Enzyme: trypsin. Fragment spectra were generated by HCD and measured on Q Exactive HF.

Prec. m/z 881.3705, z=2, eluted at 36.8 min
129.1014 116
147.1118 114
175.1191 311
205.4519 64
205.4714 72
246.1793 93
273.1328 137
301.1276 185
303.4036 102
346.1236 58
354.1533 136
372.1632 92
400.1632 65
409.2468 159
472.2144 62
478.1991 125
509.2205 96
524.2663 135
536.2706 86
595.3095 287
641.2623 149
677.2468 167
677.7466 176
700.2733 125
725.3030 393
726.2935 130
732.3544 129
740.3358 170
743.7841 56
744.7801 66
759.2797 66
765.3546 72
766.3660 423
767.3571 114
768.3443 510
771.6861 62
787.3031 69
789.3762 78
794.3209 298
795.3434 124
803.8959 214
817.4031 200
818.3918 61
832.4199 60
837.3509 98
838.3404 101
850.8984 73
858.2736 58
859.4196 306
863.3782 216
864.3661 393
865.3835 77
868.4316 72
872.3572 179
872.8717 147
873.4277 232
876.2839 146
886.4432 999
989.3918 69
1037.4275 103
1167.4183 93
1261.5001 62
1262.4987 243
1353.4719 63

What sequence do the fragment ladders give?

Precursor m/z 881.3705, charge 2+, neutral mass 1760.726 Da.

y ions, from the C-terminus, starting at water plus a proton (19.018):
y1 147.1118: +128.0940 = K
y2 246.1793: +99.0675 = V
y3 409.2468: +163.0675 = Y
y4 524.2663: +115.0195 = D
y5 595.3095: +71.0432 = A
y6 732.3544: +137.0449 = H
y7 789.3762: +57.0218 = G
y8 886.4432: +97.0670 = P
y9 1037.4275: +150.9843 = C(+47.98)
Step from the final y ion to the whole peptide (MH+): 724.31 = residues left unassigned

b series, read from the N-terminus, starting from a proton (1.007):
b2 301.1276: +300.1203 = a gap that may be H + Y, or N + W (this step gives no order)
b3 372.1632: +71.0356 = A
b4 509.2205: +137.0573 = H
b6 725.3030: +216.0825 = a gap that may be D + T, or E + S (this step gives no order)
b7 876.2839: +150.9809 = C(+47.98)
b(n) 1167.4183: +291.1344 = a gap that may be Q + Y (this step gives no order)
b(n) 1353.4719: +186.0536 = a gap that may be A + D, or E + G (this step gives no order)
Gap between the last b ion and the whole peptide (MH+, less water): 390.25 = residues left unassigned

These singly charged ions give only part of the sequence: [300.1203]AH[216.0825]C(triox)PGHADYVK.

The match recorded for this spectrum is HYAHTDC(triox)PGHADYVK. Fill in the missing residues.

The gap of 300.1203 is HY, calculated 300.122.
The gap of 216.0825 is TD, calculated 216.075.
Peptide mass: 1760.721 Da (calculated).

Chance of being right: 0.90
Interpreted peaks: 129.1014 (y1-H2O+), 147.1118 (y1+), 246.1793 (y2+), 273.1328 (a2+), 301.1276 (b2+), 354.1533 (b3-H2O+), 372.1632 (b3+), 409.2468 (y3+), 478.1991 (int. PGHAD), 509.2205 (b4+), 524.2663 (y4+), 595.3095 (y5+), 641.2623 (int. PGHADY), 677.2468 (b12++), 677.7466 (b12++ 13C), 725.3030 (b6+), 732.3544 (y6+), 789.3762 (y7+), 858.2736 (b7-H2O+), 868.4316 (y8-H2O+), 872.3572 (precursor-H2O++), 876.2839 (b7+), 886.4432 (y8+), 1037.4275 (y9+), 1167.4183 (b10+), 1353.4719 (b12+)